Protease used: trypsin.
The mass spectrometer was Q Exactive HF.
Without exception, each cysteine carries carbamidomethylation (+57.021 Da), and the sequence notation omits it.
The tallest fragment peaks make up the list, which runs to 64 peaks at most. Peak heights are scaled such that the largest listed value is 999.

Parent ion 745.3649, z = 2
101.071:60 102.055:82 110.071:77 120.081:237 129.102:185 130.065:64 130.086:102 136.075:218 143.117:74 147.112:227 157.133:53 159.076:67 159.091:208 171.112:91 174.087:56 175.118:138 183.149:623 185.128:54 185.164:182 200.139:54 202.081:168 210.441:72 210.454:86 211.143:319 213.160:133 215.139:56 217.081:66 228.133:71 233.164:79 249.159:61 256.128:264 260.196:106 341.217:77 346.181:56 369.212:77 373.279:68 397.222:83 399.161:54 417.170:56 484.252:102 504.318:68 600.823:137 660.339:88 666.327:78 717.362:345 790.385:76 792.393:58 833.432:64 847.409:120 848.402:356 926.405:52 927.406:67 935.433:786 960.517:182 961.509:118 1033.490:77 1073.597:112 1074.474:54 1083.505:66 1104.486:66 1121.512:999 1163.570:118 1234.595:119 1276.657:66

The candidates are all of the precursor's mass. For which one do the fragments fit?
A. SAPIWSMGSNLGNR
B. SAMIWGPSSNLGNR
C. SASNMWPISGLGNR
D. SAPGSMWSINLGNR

It's A: SAPIWSMGSNLGNR.

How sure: confident
Peak labels: y1+ at 175.118, y3+ at 346.181, y6+ at 660.339, y7+ at 717.362, y8+ at 848.402, y9+ at 935.433, y10+ at 1121.512, y11+ at 1234.595, y12++ at 666.327, b2+ at 159.076, b3+ at 256.128, b4+ at 369.212, y10-NH3+ at 1104.486, a3+ at 228.133, a4+ at 341.217, int. LG-CO at 143.117, int. LG at 171.112, int. SN-CO at 174.087, int. PI-CO at 183.149, int. SN at 202.081, int. PI at 211.143, int. PIW at 397.222, int. PIWS at 484.252, imm W at 159.091